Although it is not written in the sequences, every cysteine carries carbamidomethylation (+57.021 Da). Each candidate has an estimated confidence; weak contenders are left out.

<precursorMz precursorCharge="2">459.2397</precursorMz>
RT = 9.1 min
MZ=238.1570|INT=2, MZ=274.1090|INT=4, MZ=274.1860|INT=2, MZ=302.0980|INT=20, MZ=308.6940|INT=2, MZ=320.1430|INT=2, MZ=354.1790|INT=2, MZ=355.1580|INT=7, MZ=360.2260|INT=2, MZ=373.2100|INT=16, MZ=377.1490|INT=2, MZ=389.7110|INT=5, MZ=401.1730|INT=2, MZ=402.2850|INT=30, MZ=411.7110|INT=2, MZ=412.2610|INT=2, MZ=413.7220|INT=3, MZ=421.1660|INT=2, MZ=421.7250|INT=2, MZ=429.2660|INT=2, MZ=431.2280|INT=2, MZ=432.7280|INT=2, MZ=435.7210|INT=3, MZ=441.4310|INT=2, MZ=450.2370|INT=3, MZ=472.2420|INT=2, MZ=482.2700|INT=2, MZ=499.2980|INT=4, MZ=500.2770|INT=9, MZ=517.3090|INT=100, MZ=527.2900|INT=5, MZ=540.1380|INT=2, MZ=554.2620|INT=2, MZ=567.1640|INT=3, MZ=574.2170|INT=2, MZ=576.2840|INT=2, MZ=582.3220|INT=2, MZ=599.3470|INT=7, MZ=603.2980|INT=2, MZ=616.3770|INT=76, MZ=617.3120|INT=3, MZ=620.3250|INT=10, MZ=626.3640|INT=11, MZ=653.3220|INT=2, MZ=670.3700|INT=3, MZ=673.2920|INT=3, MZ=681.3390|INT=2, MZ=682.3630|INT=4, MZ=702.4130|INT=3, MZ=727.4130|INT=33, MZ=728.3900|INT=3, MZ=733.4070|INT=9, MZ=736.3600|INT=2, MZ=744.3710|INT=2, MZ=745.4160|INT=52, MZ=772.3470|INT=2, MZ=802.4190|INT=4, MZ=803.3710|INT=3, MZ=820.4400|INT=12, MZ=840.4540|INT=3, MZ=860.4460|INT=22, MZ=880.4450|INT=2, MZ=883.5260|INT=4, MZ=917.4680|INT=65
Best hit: GDEVDKVR
Conf.: confident
Chemical formula: C37H64N12O15 | Calculated mass: 916.4614 Da | Bonds covered: 6 of 7 | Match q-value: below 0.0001 | Protein match: Phosphate acetyltransferase (SAMN05444388_10446, A0A1M5M4L0) | Residues: 583-590 | Organism: Flavobacterium johnsoniae | Precursor neutral mass: 916.465 Da | Residues whose order the peaks leave open: V7-R8
Matched peaks:
274.19 y2
402.29 y3
517.31 y4
616.38 y5
308.69 y5 2+
745.42 y6
373.21 y6 2+
860.45 y7
302.10 b3
401.17 b4
499.30 y4-H2O
500.28 y4-NH3
599.35 y5-NH3
727.41 y6-H2O
728.39 y6-NH3
421.73 y7-H2O 2+
450.24 precursor-H2O 2+
917.47 precursor
472.24 internal EVDK

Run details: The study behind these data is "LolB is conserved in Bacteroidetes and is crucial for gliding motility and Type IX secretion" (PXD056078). The sample is from Flavobacterium johnsoniae. Digestion of the proteins employed trypsin. For these measurements the instrument was timsTOF Pro.